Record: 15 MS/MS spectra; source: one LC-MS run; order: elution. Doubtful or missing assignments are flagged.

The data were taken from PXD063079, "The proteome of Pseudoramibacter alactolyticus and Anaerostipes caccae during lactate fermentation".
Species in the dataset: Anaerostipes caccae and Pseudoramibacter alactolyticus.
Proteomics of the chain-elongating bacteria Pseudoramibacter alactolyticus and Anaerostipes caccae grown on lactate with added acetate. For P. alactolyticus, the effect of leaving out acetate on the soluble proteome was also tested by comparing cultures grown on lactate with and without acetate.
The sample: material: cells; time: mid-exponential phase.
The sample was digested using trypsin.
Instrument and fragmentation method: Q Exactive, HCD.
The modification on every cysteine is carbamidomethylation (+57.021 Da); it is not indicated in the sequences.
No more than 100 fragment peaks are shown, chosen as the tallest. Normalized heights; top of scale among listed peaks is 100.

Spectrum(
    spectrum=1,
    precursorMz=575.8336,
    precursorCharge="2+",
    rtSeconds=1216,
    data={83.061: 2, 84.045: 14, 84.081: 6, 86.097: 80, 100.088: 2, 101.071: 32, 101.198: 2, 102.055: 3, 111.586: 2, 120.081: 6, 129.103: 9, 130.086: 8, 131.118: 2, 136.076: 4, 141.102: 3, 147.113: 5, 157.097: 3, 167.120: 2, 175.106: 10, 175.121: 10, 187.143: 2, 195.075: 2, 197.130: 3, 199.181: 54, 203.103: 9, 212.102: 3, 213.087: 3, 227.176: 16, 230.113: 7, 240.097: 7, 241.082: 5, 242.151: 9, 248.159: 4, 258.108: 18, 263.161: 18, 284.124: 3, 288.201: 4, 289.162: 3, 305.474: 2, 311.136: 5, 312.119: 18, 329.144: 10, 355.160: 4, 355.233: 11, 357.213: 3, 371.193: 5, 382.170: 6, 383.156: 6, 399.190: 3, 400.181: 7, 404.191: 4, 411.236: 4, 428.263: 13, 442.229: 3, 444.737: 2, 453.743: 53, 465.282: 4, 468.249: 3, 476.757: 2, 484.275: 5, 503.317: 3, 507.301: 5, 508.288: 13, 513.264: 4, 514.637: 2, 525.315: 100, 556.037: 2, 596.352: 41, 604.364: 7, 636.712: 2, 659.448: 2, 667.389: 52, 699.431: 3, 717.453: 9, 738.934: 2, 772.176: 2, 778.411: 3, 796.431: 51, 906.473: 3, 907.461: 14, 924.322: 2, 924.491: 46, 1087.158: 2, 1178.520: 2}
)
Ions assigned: 175.121 -> y1 +R, 428.263 -> y4 +PGV, 525.315 -> y5 +P, 263.161 -> y5++, 596.352 -> y6 +A, 667.389 -> y7 +A, 796.431 -> y8 +E, 924.491 -> y9 +Q, 227.176 -> b2 +LI, 355.233 -> b3 +Q, 484.275 -> b4 +E, 411.236 -> y4-NH3, 508.288 -> y5-NH3, 906.473 -> y9-H2O, 907.461 -> y9-NH3, 453.743 -> y9-H2O++, 199.181 -> a2, 129.103 -> int. GV-CO, 157.097 -> int. GV, 230.113 -> int. QE-CO, 240.097 -> int. QE-H2O, 242.151 -> int. IQ, 258.108 -> int. QE, 311.136 -> int. QEA-H2O, 329.144 -> int. QEA, 371.193 -> int. IQE, 400.181 -> int. QEAA, 442.229 -> int. IQEA, 84.045 -> Imm-E-H2O, 86.097 -> Imm-L/I, 101.071 -> Imm-Q, 102.055 -> Imm-E
ID: LIQEAAPPGVR (high)
Share of listed intensity explained: 78%
Cleavages seen: 7 of 10
Neutral mass: 1149.653 Da

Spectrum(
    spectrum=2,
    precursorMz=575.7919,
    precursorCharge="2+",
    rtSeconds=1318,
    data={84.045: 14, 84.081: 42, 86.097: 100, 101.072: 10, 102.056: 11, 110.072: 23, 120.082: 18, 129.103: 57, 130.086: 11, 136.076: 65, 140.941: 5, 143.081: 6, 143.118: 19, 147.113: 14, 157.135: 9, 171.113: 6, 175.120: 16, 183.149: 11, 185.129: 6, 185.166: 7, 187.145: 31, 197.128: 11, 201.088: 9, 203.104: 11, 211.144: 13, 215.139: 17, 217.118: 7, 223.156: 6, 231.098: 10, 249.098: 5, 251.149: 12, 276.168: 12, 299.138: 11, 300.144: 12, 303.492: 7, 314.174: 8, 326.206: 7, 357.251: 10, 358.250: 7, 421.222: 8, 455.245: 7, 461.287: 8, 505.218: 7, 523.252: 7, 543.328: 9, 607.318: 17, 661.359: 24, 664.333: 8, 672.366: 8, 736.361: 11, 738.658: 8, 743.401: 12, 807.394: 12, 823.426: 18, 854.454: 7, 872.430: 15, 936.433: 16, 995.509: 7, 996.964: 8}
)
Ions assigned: 175.120 -> y1 +R, 421.222 -> y3 +VM[+15.9949], 607.318 -> y5 +SV, 736.361 -> y6 +E, 807.394 -> y7 +A, 936.433 -> y8 +E, 215.139 -> b2 +LT, 672.366 -> y6-CH4SO, 743.401 -> y7-CH4SO, 197.128 -> b2-H2O, 187.145 -> a2, 84.045 -> Imm-E-H2O, 86.097 -> Imm-L/I, 102.056 -> Imm-E
ID: LTEAESVVM[+15.9949]R (high)
Share of listed intensity explained: 33%
Cleavages seen: 6 of 9
Neutral mass: 1149.569 Da

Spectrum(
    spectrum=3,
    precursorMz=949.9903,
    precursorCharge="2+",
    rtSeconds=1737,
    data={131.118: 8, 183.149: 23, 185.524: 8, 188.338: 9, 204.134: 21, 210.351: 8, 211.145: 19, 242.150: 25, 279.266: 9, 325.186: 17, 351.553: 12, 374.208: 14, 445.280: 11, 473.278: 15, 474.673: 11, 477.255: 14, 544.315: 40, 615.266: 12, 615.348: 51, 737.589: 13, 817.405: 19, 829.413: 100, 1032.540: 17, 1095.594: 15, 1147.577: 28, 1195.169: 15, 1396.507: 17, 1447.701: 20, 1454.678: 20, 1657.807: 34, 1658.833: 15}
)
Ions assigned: 204.134 -> y2 +GK, 445.280 -> y4 +LQ, 817.405 -> y7 +DQE, 1032.540 -> y9 +SK, 1147.577 -> y10 +D, 1447.701 -> y12 +NW, 1657.807 -> y14 +PI, 829.413 -> y14++, 242.150 -> b2 +LQ, 1454.678 -> b12, 183.149 -> int. PI-CO, 211.145 -> int. PI, 325.186 -> int. PIN
ID: LQPINWDSKDQELQGK (fairly high)
Share of listed intensity explained: 55%
Cleavages seen: 7 of 15
Neutral mass: 1897.966 Da

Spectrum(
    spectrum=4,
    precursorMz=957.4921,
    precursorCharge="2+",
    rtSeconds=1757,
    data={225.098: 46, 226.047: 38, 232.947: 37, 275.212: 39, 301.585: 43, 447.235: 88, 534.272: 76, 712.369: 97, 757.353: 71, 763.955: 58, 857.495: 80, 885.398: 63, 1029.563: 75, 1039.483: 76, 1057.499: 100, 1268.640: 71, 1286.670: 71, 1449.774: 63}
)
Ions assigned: 447.235 -> y3 +HYK, 534.272 -> y4 +S, 857.495 -> y7 +PLI, 1029.563 -> y9 +TA, 1286.670 -> y11 +EQ, 712.369 -> y12++ +H, 757.353 -> b6, 885.398 -> b7 +Q, 1057.499 -> b9 +TA, 1268.640 -> y11-H2O, 1039.483 -> b9-H2O, 225.098 -> int. SH
ID: LDVYHEQTAPLISHYK (fairly high)
Share of listed intensity explained: 77%
Cleavages seen: 7 of 15
Neutral mass: 1912.970 Da

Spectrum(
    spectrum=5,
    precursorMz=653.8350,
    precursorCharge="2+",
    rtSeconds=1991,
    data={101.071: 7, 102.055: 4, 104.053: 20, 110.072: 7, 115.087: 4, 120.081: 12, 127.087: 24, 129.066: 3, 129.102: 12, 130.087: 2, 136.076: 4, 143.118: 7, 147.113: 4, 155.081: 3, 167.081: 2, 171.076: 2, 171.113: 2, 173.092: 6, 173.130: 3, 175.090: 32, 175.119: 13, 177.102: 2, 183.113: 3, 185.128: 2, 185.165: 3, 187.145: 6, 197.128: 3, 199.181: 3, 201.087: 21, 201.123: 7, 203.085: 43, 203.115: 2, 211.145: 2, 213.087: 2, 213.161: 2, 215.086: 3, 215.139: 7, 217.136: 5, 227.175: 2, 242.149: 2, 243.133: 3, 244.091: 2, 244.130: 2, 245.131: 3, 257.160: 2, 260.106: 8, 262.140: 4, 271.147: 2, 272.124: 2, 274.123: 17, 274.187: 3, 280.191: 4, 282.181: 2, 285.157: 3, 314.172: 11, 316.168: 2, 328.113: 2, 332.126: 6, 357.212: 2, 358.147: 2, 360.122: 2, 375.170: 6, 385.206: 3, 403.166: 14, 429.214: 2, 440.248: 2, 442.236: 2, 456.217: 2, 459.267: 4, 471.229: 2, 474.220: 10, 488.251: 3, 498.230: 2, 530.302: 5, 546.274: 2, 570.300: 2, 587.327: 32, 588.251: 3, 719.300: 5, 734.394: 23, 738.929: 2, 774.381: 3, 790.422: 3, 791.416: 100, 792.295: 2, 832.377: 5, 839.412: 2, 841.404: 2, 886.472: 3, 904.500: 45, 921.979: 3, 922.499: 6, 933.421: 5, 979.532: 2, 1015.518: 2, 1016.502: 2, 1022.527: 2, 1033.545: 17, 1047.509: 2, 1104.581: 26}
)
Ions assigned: 175.119 -> y1 +R, 274.187 -> y2 +V, 459.267 -> y4 +NA, 530.302 -> y5 +A, 587.327 -> y6 +G, 734.394 -> y7 +F, 791.416 -> y8 +G, 904.500 -> y9 +L, 1033.545 -> y10 +E, 1104.581 -> y11 +A, 203.085 -> b2 +AM, 274.123 -> b3 +A, 403.166 -> b4 +E, 257.160 -> y2-NH3, 570.300 -> y6-NH3, 175.090 -> a2, 375.170 -> a4, 101.071 -> int. GA-CO, 129.066 -> int. GA, 143.118 -> int. LG-CO, 171.113 -> int. LG, 173.092 -> int. AE-CO, 201.087 -> int. AE, 215.139 -> int. EL-CO, 243.133 -> int. EL, 285.157 -> int. NAV, 314.172 -> int. AEL, 332.126 -> int. MAE, 102.055 -> Imm-E, 104.053 -> Imm-M, 120.081 -> Imm-F
ID: AMAELGFGANAVR (high)
Share of listed intensity explained: 68%
Cleavages seen: 10 of 12
Neutral mass: 1305.655 Da

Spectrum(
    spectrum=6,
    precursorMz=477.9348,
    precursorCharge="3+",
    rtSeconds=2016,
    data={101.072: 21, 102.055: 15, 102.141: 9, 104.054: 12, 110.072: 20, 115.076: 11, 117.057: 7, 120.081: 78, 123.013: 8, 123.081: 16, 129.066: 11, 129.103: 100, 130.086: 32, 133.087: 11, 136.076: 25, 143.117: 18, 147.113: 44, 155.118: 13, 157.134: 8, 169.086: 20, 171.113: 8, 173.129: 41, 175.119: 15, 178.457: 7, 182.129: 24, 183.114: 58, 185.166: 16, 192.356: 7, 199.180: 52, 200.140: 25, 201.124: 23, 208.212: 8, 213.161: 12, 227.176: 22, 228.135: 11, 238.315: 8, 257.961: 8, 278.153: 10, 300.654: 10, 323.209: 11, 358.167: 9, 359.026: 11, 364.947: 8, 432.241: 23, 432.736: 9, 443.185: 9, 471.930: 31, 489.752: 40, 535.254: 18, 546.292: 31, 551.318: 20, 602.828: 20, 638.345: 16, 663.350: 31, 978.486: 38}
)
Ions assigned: 147.113 -> y1 +K, 278.153 -> y2 +M, 535.254 -> y4 +EQ, 663.350 -> y5 +K, 432.241 -> y7++ +SI, 978.486 -> y8 +D, 489.752 -> y8++, 546.292 -> y9++ +I, 602.828 -> y10++ +L, 228.135 -> b2 +QV, 129.103 -> y1-H2O, 130.086 -> y1-NH3, 323.209 -> b3-H2O, 551.318 -> b5-H2O, 638.345 -> b6-H2O, 101.072 -> a1, 200.140 -> a2, 471.930 -> precursor-H2O+++, 102.055 -> Imm-E, 104.054 -> Imm-M
ID: QVLIDSIKEQMK (high)
Share of listed intensity explained: 47%
Cleavages seen: 8 of 11
Neutral mass: 1430.783 Da

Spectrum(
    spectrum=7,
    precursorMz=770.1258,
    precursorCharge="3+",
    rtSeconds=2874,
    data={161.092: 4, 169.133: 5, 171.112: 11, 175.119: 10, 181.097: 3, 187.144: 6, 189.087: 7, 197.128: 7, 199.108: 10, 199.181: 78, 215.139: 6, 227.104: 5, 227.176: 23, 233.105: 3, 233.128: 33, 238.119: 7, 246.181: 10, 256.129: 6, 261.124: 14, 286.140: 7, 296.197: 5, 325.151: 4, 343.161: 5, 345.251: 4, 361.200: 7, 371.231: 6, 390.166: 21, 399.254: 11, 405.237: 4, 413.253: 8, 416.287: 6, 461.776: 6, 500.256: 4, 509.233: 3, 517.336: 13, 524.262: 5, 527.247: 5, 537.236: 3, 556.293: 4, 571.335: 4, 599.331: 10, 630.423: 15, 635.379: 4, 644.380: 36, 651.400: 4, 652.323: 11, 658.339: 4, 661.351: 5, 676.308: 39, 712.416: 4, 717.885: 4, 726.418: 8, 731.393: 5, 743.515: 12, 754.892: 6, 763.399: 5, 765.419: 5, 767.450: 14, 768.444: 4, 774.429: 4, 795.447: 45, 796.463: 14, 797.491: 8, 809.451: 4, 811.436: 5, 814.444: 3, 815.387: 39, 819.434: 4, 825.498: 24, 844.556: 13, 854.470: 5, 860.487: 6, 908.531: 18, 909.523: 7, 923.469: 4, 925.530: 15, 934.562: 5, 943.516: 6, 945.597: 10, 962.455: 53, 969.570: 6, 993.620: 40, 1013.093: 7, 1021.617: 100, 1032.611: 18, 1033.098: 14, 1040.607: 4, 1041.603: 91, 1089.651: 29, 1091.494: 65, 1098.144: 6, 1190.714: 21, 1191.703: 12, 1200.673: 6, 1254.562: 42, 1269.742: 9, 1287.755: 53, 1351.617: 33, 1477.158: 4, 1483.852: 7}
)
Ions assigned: 246.181 -> y2 +VK, 345.251 -> y3 +V, 416.287 -> y4 +A, 517.336 -> y5 +T, 630.423 -> y6 +L, 743.515 -> y7 +L, 844.556 -> y8 +T, 945.597 -> y9 +T, 1089.651 -> y11 +GS, 1190.714 -> y12 +T, 1287.755 -> y13 +P, 644.380 -> y13++, 1483.852 -> y15 +PV, 969.570 -> y19++, 1013.093 -> y20++ +S, 1041.603 -> y21++ +G, 1098.144 -> y22++ +I, 227.176 -> b2 +LI, 371.231 -> b4 +GS, 726.418 -> b7 +AQR, 825.498 -> b8 +V, 413.253 -> b8++, 461.776 -> b9++ +P, 1021.617 -> b10 +V, 399.254 -> y4-NH3, 1269.742 -> y13-H2O, 635.379 -> y13-H2O++, 925.530 -> y18-NH3++, 1033.098 -> y21-NH3++, 774.429 -> b16-H2O++, 199.181 -> a2, 993.620 -> a10, 161.092 -> int. ST-CO, 169.133 -> int. VP-CO, 171.112 -> int. IG, 181.097 -> int. PT-H2O, 187.144 -> int. TL-CO, 189.087 -> int. ST, 197.128 -> int. VP, 199.108 -> int. PT, 215.139 -> int. TL, 238.119 -> int. PTG-H2O, 256.129 -> int. PTG, 296.197 -> int. VPV, 343.161 -> int. PTGS
ID: LIGSAQRVPVPTGSTTLLTAVVK (high)
Share of listed intensity explained: 54%
Cleavages seen: 18 of 22
Neutral mass: 2307.356 Da

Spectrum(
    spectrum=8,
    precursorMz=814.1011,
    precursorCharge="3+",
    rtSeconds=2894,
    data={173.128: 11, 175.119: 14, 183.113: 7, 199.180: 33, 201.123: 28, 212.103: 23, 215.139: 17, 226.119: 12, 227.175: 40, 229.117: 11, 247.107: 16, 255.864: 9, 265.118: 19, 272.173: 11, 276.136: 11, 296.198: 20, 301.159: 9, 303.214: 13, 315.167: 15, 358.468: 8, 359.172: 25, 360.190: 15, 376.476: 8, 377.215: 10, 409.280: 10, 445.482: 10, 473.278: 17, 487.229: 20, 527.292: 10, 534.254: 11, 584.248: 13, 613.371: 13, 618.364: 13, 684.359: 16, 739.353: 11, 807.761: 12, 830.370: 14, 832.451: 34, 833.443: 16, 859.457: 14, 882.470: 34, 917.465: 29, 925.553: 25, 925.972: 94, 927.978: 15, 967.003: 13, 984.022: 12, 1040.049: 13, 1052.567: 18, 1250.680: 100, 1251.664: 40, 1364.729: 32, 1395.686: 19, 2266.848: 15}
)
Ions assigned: 175.119 -> y1 +R, 303.214 -> y2 +K, 618.364 -> y5 +SVE, 882.470 -> y7 +TY, 1052.567 -> y9 +GL, 1250.680 -> y11 +PT, 1364.729 -> y12 +N, 925.972 -> y16++, 684.359 -> y18+++ +TV, 227.175 -> b2 +LL, 917.465 -> y16-NH3++, 967.003 -> y17-NH3++, 473.278 -> b4-H2O, 199.180 -> a2, 173.128 -> int. TV-CO, 183.113 -> int. TV-H2O, 201.123 -> int. TV, 212.103 -> int. PN, 215.139 -> int. LT, 229.117 -> int. VE, 247.107 -> int. YT-H2O, 265.118 -> int. YT, 276.136 -> int. FQ, 359.172 -> int. PNF, 487.229 -> int. PNFQ
ID: LLYTVPNFQNPTGLTYSVEKR (fairly high)
Share of listed intensity explained: 61%
Cleavages seen: 10 of 20
Neutral mass: 2439.281 Da

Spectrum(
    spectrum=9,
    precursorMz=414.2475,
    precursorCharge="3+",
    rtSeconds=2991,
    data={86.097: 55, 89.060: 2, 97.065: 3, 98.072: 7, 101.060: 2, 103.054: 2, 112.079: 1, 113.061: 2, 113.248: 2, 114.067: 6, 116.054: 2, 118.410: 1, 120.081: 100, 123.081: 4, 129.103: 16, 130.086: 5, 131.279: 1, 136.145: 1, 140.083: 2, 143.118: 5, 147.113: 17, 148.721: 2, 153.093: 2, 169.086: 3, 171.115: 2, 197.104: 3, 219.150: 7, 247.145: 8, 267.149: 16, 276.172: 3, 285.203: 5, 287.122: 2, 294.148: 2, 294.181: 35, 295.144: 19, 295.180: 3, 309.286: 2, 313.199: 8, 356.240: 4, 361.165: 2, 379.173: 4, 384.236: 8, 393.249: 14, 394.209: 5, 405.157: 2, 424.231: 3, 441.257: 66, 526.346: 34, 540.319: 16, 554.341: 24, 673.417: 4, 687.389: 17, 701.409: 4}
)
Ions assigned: 147.113 -> y1 +K, 294.181 -> y2 +F, 393.249 -> y3 +V, 540.319 -> y4 +F, 687.389 -> y5 +F, 313.199 -> b3 +RGV, 384.236 -> b4 +A, 441.257 -> b5 +G, 554.341 -> b6 +I, 701.409 -> b7 +F, 129.103 -> y1-H2O, 130.086 -> y1-NH3, 276.172 -> y2-H2O, 197.104 -> b2-NH3, 424.231 -> b5-NH3, 285.203 -> a3, 356.240 -> a4, 526.346 -> a6, 673.417 -> a7, 143.118 -> int. VA-CO, 171.115 -> int. VA, 219.150 -> int. FV-CO, 247.145 -> int. FV, 267.149 -> int. FF-CO, 295.144 -> int. FF, 86.097 -> Imm-L/I, 120.081 -> Imm-F
ID: RGVAGIFFVFK (high)
Share of listed intensity explained: 88%
Cleavages seen: 8 of 10
Neutral mass: 1239.721 Da

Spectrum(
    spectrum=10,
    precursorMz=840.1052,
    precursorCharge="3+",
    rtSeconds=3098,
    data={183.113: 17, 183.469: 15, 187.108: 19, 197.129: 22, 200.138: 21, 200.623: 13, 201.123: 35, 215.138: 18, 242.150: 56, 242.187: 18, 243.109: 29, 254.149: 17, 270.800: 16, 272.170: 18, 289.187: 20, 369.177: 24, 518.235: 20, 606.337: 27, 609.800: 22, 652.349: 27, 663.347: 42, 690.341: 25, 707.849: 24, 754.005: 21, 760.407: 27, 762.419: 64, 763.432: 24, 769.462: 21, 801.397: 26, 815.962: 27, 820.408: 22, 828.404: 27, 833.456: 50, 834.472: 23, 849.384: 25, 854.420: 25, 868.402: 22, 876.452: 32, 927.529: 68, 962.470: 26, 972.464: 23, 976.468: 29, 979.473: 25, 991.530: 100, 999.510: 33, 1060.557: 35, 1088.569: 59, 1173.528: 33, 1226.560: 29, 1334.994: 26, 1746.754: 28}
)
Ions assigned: 289.187 -> y3 +AAK, 606.337 -> y6 +M[+15.9949]AV, 663.347 -> y7 +G, 762.419 -> y8 +V, 833.456 -> y9 +A, 991.530 -> y11 +SA, 242.187 -> b2 +KI, 972.464 -> b10, 707.849 -> b15++, 200.138 -> y2-H2O, 201.123 -> y2-NH3, 769.462 -> y9-CH4SO, 927.529 -> y11-CH4SO, 242.150 -> int. AAV, 243.109 -> int. GQG, 254.149 -> int. PGV, 369.177 -> int. PGVD
ID: KIPGVDMSSGSLGQGISAAVGM[+15.9949]AVAAK (fairly high)
Share of listed intensity explained: 43%
Cleavages seen: 9 of 26
Neutral mass: 2517.294 Da

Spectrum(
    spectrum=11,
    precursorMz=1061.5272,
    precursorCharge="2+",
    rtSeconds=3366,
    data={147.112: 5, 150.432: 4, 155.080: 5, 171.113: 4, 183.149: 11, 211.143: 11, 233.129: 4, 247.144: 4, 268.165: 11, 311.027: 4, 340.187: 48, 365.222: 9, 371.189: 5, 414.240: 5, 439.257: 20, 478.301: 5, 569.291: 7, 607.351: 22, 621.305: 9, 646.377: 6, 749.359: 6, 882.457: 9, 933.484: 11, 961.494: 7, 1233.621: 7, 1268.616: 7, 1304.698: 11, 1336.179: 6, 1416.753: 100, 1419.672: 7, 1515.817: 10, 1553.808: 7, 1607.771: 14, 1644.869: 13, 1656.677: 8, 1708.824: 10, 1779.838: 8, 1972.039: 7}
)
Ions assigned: 147.112 -> y1 +K, 569.291 -> y5, 882.457 -> y8 +AIE, 1304.698 -> y12, 1607.771 -> y15 +GMD, 1708.824 -> y16 +T, 1779.838 -> y17 +A, 171.113 -> b2 +GL, 414.240 -> b5 +TAA
ID: GLTAATGMDALTHAIEGYTTK (fairly high)
Share of listed intensity explained: 16%
Cleavages seen: 8 of 20
Neutral mass: 2121.040 Da

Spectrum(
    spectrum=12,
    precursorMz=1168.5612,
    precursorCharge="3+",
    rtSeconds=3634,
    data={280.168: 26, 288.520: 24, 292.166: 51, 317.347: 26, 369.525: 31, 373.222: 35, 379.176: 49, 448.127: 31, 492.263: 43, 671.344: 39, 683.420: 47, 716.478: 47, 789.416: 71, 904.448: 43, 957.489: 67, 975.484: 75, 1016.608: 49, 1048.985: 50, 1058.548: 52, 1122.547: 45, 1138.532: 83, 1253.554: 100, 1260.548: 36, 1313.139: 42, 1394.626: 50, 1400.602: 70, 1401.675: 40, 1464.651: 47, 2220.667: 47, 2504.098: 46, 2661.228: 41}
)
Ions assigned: 789.416 -> y7, 904.448 -> y8 +D, 975.484 -> y9 +A, 1138.532 -> y10 +Y, 1253.554 -> y11 +D, 1400.602 -> y12 +M[+15.9949], 1394.626 -> y24++, 292.166 -> b2 +YK, 716.478 -> b6, 1016.608 -> b9 +TQA, 1401.675 -> b24++, 957.489 -> y9-H2O, 373.222 -> b3-H2O
ID: YKVILVTQAPKDMVEEMQM[+15.9949]DYADSVEDAIR (low) or YKVILVTQAPKDMVEEM[+15.9949]QMDYADSVEDAIR (very low) or YKVILVTQAPKDM[+15.9949]VEEMQMDYADSVEDAIR (very low)
The fragments leave the site open.
Neutral mass: 3502.662 Da

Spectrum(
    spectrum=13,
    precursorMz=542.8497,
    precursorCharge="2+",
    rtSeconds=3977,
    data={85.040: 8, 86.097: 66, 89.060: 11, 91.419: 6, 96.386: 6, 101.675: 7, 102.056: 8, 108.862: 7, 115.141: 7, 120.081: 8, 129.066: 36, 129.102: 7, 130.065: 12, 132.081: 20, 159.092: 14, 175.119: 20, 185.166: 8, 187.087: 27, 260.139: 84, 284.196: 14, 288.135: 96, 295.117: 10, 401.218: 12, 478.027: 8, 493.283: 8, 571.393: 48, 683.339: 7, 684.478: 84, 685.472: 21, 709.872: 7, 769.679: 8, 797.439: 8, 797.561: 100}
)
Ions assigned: 175.119 -> y1 +R, 571.393 -> y5, 684.478 -> y6 +L, 797.561 -> y7 +I, 288.135 -> b2 +TW, 401.218 -> b3 +I, 260.139 -> a2, 284.196 -> int. ILG, 86.097 -> Imm-L/I, 159.092 -> Imm-W
ID: TWILGILLR (high)
Share of listed intensity explained: 68%
Cleavages seen: 4 of 8
Neutral mass: 1083.685 Da

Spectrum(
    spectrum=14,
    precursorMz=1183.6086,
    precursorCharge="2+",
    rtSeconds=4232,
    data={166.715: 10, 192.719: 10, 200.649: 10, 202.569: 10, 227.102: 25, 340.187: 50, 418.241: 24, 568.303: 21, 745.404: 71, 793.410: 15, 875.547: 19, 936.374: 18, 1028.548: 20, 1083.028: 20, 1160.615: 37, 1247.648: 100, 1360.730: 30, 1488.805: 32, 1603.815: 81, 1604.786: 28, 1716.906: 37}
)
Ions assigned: 418.241 -> y4, 745.404 -> y7 +PMV, 1160.615 -> y11, 1247.648 -> y12 +S, 1360.730 -> y13 +I, 1488.805 -> y14 +Q, 1603.815 -> y15 +D, 1716.906 -> y16 +I, 1028.548 -> y19++ +PEL, 793.410 -> y15-H2O++, 1604.786 -> b14-NH3, 227.102 -> int. PE, 340.187 -> int. PEL, 568.303 -> int. PELID
ID: YFPELIDQISNSLTPMVATAR (fairly high)
Share of listed intensity explained: 85%
Cleavages seen: 9 of 20
Neutral mass: 2365.203 Da

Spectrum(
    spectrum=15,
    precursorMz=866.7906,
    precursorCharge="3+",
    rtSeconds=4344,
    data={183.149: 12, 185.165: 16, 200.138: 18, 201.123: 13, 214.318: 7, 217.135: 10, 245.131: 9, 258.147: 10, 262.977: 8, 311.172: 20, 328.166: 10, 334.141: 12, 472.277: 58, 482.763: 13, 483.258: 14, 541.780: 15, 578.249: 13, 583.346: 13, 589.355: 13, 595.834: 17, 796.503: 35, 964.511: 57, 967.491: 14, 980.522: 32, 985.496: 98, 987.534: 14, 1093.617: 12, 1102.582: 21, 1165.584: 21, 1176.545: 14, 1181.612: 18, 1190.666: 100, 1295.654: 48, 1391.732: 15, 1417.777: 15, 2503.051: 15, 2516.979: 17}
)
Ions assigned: 472.277 -> y4, 964.511 -> y8, 482.763 -> y8++, 1165.584 -> y10 +SN, 200.138 -> b2 +AK, 987.534 -> b9, 1102.582 -> b10 +D, 258.147 -> y2-H2O, 311.172 -> b3-H2O, 334.141 -> int. GFE
ID: AKELGFEVIDFAISNPFTFPVEK (fairly high)
Share of listed intensity explained: 29%
Cleavages seen: 6 of 22
Neutral mass: 2597.350 Da